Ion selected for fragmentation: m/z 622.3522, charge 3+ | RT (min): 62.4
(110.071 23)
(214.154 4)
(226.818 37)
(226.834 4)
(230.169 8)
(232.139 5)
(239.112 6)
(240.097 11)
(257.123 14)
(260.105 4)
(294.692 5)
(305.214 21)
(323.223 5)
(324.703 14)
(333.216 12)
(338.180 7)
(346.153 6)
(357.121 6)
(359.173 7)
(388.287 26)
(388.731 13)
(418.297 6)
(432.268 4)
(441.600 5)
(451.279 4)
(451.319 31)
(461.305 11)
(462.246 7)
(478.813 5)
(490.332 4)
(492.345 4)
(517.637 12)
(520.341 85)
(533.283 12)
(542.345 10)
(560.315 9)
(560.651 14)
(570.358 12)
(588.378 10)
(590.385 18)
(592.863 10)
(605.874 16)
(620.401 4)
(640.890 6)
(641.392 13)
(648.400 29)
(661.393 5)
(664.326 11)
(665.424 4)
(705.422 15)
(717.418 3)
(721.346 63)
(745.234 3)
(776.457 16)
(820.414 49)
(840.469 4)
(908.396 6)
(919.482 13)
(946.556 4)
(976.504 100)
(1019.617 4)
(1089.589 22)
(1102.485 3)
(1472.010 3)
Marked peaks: y2 (232.139), y4 (462.246), y5 (533.283), y6 (664.326), y7 (721.346), y8 (820.414), y9 (919.482), y10 (976.504), y11 (1089.589), b2 (520.341), b3 (648.400), b3^2+ (324.703), b4 (776.457), b4^2+ (388.731), b6 (946.556), y3-17 (346.153), a2 (492.345), a3 (620.401), int(QQ) (257.123), int(GMA) (260.105), int(VGMA) (359.173), cleaved tag (305.214)
Plausible peptides:
- SK[+304.2071]QQIGVVGMAVMGR, 0.99
Monoisotopic mass: 1864.0347 Da | Error: +0.0 ppm | Intensity explained: 55% | Bonds covered: 11 of 14 | Precursor neutral mass: 1864.035 Da | Order taken from the database: S1-K2, V12-M13, G14-R15

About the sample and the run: Peptides were produced with trypsin as the protease. Recorded on Orbitrap Fusion Lumos.